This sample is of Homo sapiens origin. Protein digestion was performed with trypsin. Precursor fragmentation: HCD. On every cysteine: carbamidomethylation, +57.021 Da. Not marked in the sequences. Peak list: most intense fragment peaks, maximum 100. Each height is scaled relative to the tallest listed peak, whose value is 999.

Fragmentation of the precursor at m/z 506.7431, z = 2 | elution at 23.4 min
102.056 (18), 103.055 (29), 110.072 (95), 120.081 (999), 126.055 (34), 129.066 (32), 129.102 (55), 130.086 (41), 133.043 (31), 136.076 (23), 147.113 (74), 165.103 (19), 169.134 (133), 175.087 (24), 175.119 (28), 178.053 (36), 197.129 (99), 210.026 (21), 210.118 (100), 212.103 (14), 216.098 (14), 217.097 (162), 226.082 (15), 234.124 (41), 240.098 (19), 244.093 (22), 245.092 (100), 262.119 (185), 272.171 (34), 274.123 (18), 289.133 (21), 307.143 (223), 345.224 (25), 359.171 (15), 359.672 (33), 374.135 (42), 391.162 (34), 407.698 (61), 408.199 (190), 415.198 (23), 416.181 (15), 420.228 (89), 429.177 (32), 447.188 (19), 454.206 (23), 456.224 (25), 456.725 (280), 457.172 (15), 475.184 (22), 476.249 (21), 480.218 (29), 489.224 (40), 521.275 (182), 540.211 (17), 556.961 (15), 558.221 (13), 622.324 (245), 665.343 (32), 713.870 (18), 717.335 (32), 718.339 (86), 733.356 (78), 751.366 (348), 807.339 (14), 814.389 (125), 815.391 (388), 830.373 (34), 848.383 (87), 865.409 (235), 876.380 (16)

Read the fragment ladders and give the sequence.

The precursor ion at m/z 506.7431 carries charge 2+, so its neutral mass is 1011.472 Da.

y fragments, read from the C-terminus, starting with one water and one proton (19.018):
y1 147.113: +128.095 = K
y2 307.143: +160.030 = C(+57.02)
y3 420.228: +113.085 = L/I
y4 521.275: +101.047 = T
y5 622.324: +101.049 = T
y6 751.366: +129.042 = E
y7 865.409: +114.043 = N
Intact peptide (MH+) less the final y ion: 147.07 = F

b ions read from the N-terminal end; the starting point is a proton (1.007):
b2 262.119: +261.112 = possibly F + N (order not shown)
b3 391.162: +129.043 = E

Record: peptide FNETTLCK, matched; mass 1011.470 Da, calculated. Caveat: nothing in these steps tells L from I.

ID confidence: 0.99
Annotation: 120.08 = immonium F; 751.37 = y6; 622.32 = y5; 865.41 = y7; 307.14 = y2; 262.12 = b2; 521.28 = y4; 245.09 = b2-17; 420.23 = y3; 848.38 = y7-17; 733.36 = y6-18; 147.11 = y1; 129.10 = y1-18; 374.14 = b3-17; 234.12 = a2; 130.09 = y1-17; 391.16 = b3; 133.04 = immonium C(cam); 475.18 = b4-17; 244.09 = internal-NE; 289.13 = y2-18; 102.06 = immonium E; 274.12 = internal-LC; 226.08 = internal-NE-18; 216.10 = internal-NE-28